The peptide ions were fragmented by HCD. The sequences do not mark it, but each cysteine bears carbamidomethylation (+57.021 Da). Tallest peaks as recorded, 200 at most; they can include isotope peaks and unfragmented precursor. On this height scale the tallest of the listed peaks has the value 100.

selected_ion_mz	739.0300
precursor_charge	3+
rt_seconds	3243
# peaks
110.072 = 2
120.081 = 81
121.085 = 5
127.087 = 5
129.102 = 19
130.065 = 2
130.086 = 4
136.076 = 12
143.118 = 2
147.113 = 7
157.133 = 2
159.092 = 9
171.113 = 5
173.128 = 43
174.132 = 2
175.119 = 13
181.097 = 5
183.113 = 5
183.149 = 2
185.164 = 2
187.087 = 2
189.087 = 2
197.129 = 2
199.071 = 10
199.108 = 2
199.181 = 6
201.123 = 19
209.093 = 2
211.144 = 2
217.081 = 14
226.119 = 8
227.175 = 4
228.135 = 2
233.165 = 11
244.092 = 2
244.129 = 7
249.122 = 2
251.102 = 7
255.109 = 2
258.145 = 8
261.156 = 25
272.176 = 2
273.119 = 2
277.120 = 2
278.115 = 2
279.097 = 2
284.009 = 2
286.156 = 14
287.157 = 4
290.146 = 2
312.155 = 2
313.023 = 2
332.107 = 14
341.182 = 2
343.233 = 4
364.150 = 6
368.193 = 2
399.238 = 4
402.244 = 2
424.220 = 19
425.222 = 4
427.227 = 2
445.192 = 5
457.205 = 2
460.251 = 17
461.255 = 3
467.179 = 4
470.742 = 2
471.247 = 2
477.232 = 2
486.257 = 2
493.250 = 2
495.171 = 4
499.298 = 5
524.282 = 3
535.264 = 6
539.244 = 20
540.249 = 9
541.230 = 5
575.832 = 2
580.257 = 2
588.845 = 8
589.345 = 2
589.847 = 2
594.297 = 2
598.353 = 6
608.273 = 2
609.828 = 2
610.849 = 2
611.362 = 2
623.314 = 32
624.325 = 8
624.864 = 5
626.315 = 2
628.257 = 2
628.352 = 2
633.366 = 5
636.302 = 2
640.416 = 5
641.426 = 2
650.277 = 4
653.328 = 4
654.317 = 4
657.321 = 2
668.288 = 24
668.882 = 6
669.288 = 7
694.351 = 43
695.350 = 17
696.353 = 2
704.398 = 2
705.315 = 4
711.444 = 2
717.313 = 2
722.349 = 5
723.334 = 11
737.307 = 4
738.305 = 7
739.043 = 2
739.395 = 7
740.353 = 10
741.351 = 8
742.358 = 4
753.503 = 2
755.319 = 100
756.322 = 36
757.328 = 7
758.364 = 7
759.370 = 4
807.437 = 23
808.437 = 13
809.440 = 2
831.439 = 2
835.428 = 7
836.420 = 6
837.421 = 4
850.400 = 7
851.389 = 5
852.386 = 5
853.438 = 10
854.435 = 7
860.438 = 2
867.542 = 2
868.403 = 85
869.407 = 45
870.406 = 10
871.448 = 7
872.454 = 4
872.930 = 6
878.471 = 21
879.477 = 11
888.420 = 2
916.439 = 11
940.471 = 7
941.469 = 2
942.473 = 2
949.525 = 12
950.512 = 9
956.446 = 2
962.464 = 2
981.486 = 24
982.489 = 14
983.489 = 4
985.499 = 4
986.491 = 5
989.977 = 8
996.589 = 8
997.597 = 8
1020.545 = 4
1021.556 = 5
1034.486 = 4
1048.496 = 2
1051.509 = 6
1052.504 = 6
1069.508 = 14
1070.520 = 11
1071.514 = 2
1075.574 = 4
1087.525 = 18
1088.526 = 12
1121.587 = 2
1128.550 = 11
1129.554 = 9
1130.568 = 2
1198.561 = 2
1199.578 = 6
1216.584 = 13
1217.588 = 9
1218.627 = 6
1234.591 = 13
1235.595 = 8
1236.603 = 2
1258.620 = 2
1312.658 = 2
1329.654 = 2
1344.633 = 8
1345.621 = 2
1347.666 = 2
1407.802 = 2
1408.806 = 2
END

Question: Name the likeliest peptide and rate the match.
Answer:
1. SIGLDNGTISEFILSEDYNK: 99%

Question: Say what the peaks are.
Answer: y1 at 147.11; y2 at 261.16; y3 at 424.22; y4 at 539.24; y5 at 668.29; y6 at 755.32; y7 at 868.40; y8 at 981.49; y9 at 1128.55; y11 at 1344.63; b2 at 201.12; b3 at 258.15; b5 at 486.26; b7 at 657.32; b8 at 758.36; b9 at 871.45; b11 at 1087.53; b12 at 1234.59; b13 at 1347.67; y1-H2O at 129.10; y1-NH3 at 130.09; y2-NH3 at 244.13; y5-H2O at 650.28; y6-H2O at 737.31; y7-H2O at 850.40; b2-H2O at 183.11; b9-H2O at 853.44; b10-H2O at 940.47; b11-H2O at 1069.51; b12-H2O at 1216.58; b13-H2O at 1329.65; a2 at 173.13; internal IG-CO at 143.12; internal IG at 171.11; internal SE-CO at 189.09; internal SE-H2O at 199.07; internal IL-CO at 199.18; internal SE at 217.08; internal IL at 227.18; internal EF-CO at 249.12; internal DY-CO at 251.10; internal NGT-H2O at 255.11; internal NGT at 273.12; internal EF at 277.12; internal YN at 278.12; internal DY at 279.10; internal SED at 332.11; internal SEF at 364.15; internal LSED at 445.19; internal ISEF at 477.23; internal SEDY at 495.17; immonium F at 120.08; immonium Y at 136.08; immonium F iso1 at 121.09; a2 iso1 at 174.13; y3 iso1 at 425.22; y4 iso1 at 540.25; y5 iso1 at 669.29; y6 iso1 at 756.32; y6 iso2 at 757.33; b8 iso1 at 759.37; b9-H2O iso1 at 854.44; y7 iso1 at 869.41; y7 iso2 at 870.41; b9 iso1 at 872.45; b10-H2O iso1 at 941.47; b10-H2O iso2 at 942.47; y8 iso1 at 982.49; y8 iso2 at 983.49; b11-H2O iso1 at 1070.52; b11-H2O iso2 at 1071.51; b11 iso1 at 1088.53; y9 iso1 at 1129.55; b12-H2O iso1 at 1217.59; b12 iso1 at 1235.60; b12 iso2 at 1236.60

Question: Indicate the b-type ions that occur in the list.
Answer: b2, b3, b5, b7, b8, b9, b11, b12 and b13.